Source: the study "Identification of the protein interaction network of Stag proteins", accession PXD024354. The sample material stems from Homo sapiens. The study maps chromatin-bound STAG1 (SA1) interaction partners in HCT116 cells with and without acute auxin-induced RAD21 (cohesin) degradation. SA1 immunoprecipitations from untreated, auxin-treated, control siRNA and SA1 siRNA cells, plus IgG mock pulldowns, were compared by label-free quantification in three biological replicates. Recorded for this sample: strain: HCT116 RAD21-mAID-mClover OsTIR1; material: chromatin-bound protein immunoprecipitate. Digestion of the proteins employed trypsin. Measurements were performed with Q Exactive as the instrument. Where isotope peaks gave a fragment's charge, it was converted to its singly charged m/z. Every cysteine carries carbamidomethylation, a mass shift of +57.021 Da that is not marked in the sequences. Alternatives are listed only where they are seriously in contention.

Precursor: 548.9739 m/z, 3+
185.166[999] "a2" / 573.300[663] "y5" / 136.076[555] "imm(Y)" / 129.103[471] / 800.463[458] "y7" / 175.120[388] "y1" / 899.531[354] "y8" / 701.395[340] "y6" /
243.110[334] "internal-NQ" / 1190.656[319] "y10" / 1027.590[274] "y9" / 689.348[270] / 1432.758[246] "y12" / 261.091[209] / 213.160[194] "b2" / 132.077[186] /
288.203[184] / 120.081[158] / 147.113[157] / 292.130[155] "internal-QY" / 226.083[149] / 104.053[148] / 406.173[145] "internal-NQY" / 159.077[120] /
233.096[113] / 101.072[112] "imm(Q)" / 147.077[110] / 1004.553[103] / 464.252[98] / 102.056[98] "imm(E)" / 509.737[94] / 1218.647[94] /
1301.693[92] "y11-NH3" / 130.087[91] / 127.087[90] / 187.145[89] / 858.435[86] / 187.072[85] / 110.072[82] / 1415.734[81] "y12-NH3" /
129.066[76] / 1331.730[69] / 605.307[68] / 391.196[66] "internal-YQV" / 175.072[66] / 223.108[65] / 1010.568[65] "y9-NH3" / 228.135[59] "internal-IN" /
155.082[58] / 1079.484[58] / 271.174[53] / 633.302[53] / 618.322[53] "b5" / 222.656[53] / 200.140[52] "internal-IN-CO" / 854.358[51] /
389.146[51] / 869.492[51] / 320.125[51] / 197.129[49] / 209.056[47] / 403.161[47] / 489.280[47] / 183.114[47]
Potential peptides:
#1 VINQYQVVKPTAER (prob. 99%)
Modified residues: none | Molecular formula: C73H121N21O22 | Error: +0.2 ppm | Backbone bonds with an ion: 8 of 13 | Protein match: Ubiquitin carboxyl-terminal hydrolase 10 (USP10, Q14694) | Protein positions: 772-785 | Protein's organism: Homo sapiens | Neutral mass: 1643.900 Da | Order not shown by the fragments: V1-I2, N3-Q4, P10-E13